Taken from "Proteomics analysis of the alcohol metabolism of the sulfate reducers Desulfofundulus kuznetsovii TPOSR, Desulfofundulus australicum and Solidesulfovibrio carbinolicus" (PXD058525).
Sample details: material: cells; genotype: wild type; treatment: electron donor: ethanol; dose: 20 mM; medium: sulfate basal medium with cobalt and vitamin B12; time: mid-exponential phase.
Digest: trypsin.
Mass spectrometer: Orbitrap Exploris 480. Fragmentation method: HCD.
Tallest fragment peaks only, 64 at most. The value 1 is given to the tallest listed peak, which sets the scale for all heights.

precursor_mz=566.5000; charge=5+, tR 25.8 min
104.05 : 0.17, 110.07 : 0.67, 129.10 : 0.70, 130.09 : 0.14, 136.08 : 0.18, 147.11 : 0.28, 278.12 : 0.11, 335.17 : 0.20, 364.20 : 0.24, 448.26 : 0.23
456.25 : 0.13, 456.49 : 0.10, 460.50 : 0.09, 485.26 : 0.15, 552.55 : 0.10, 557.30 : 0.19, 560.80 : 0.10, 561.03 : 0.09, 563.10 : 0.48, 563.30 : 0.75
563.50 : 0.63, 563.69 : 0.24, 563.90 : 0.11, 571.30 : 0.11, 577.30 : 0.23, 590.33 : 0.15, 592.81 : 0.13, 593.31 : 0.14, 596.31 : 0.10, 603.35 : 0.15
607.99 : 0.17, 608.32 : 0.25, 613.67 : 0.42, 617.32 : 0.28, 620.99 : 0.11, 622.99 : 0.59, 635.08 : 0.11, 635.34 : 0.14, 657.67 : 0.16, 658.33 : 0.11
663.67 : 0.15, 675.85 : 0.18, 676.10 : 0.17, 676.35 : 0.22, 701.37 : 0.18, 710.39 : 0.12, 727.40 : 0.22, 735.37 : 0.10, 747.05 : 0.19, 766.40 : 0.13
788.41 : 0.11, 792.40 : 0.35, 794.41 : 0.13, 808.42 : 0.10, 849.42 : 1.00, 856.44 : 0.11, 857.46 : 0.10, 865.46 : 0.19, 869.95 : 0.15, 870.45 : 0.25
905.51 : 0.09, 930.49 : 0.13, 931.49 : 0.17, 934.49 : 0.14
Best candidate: KYNLAHIESGAIFREHIGGGTELGMK (prob. 99%)
Modified residues: none
Elemental formula: C125H198N36O37S
Calculated mass: 2827.4439 Da
Precursor mass error: +6.9 ppm
Share of listed intensity explained: 66%
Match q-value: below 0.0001
Protein match: Adenylate kinase (adk, A0A4P6I2T3)
Residues: 23-48
Neutral mass: 2827.464 Da
Stretches of unproven order: K1-N3, L4-A5, S9-G10, F13-E15, G20-T21, G24-M25
What each peak is:
147.11  y1
335.17  y3
448.26  y4
577.30  y5
735.37  y7
792.40  y8
849.42  y9
766.40  y14^2+
930.49  y18^2+
663.67  y19^3+
701.37  y20^3+
747.05  y21^3+
808.42  y23^3+
590.33  b5
727.40  b6
364.20  b6^2+
485.26  b8^2+
557.30  b10^2+
592.81  b11^2+
865.46  b15^2+
622.99  b16^3+
794.41  b22^3+
129.10  y1-H2O
130.09  y1-NH3
856.44  b15-H2O^2+
563.10  precursor-NH3^5+
278.12  internal YN
104.05  imm M
110.07  imm H
136.08  imm Y
563.30  precursor-NH3^5+ iso1
563.50  precursor-NH3^5+ iso2
593.31  b11^2+ iso1